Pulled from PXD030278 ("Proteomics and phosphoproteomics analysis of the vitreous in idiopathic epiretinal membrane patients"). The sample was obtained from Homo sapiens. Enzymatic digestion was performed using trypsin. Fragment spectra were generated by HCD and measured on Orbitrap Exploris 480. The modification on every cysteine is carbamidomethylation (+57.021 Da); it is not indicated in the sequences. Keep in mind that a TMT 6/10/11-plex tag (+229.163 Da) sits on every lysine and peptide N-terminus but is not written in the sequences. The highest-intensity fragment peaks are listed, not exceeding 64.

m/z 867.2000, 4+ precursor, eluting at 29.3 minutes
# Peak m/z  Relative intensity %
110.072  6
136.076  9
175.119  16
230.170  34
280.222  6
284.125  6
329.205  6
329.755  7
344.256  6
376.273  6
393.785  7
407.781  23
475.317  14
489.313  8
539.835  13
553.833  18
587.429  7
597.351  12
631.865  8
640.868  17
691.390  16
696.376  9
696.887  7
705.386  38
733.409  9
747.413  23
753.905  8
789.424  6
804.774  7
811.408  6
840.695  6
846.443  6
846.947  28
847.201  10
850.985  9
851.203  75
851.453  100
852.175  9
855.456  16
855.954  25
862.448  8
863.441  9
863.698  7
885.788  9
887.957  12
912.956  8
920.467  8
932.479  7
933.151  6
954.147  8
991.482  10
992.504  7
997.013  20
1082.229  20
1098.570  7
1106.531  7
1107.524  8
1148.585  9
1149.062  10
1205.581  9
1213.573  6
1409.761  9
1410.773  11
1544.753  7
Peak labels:
mz,ion
175.12,y1
811.41,y7
587.43,b1
407.78,b3^2+
489.31,b4^2+
553.83,b5^2+
597.35,b6^2+
640.87,b7^2+
1409.76,b8
705.39,b8^2+
753.91,b9^2+
789.42,b10^2+
846.95,b11^2+
920.47,b12^2+
885.79,b17^3+
747.41,y7-64
991.48,y9-64
1205.58,y11-64
631.87,b7-18^2+
696.38,b8-18^2+
696.89,b8-17^2+
851.20,precursor-64^4+
284.13,internal PAD
136.08,imm(Y)
230.17,whole tag
851.45,precursor-64^4+ 13C
1410.77,b8 13C
Possible peptides: {"KVQYESSEPADFKVDEDGM[+15.9949]VYAVR": "confident"}
Theoretical neutral mass: 3464.7742 Da
Share of listed intensity explained: 60%
Bonds covered: 13 of 23
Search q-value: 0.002
Neutral mass: 3464.771 Da